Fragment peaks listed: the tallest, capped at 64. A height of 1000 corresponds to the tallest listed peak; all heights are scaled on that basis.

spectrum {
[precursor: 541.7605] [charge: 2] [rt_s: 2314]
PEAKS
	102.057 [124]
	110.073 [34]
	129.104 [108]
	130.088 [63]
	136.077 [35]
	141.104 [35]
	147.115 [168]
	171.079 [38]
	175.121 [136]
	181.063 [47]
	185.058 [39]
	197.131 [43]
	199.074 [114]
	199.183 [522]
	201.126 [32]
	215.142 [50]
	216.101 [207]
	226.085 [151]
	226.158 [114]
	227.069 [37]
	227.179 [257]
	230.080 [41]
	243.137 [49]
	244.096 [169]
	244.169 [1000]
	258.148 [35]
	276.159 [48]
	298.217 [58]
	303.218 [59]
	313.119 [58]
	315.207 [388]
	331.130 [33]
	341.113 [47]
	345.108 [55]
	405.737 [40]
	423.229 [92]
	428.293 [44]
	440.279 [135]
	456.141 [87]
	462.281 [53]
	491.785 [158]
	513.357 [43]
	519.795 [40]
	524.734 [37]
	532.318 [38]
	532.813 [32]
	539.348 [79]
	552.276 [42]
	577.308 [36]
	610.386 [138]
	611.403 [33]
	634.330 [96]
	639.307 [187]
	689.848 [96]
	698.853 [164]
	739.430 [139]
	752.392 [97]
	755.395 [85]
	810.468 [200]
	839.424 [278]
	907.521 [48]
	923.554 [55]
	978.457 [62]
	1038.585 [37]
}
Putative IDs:
1. NESLSEFEK [99%]
Elemental formula: C46H71N11O19; Theoretical neutral mass: 1081.4928 Da; Mass error: +12.6 ppm; Explained intensity: 27%; Backbone bonds with an ion: 7 of 8; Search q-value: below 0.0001; Neutral mass: 1081.506 Da; Order taken from the database: N1-E2
Fragment matches: imm(E) at 102.057, y1-H2O at 129.104, y1-NH3 at 130.088, y1 at 147.115, a2 at 216.101, b2-H2O at 226.085, b2-NH3 at 227.069, b2 at 244.096, y2-H2O at 258.148, y2 at 276.159, b3-H2O at 313.119, b3 at 331.130, y3 at 423.229, y4 at 552.276, y5 at 639.307, y6 at 752.392, y7 at 839.424

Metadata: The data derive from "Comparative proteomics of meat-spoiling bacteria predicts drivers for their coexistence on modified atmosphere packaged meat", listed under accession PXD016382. Conditions of this sample: material: bacterial cells; medium: meat simulation medium; time: exponential growth phase. Protein digestion was performed with trypsin. Setup: Q Exactive HF-X, HCD.